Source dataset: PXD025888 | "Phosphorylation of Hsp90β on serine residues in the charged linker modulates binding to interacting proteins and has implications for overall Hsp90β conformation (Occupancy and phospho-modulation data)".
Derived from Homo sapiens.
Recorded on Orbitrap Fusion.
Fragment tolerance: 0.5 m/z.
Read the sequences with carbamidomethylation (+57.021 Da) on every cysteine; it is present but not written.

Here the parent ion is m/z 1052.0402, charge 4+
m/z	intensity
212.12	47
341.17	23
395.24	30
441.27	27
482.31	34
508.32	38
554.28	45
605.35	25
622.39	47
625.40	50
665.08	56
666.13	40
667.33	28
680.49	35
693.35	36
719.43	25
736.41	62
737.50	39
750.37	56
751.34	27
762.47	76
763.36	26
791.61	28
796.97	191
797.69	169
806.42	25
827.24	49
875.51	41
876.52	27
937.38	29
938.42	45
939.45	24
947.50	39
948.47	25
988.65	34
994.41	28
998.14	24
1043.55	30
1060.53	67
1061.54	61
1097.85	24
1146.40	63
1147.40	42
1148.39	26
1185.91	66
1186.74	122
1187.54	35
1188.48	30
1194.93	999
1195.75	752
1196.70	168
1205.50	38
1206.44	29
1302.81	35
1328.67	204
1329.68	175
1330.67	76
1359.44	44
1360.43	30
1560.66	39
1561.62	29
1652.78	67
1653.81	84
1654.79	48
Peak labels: nothing assigned
Proposed peptides: unassigned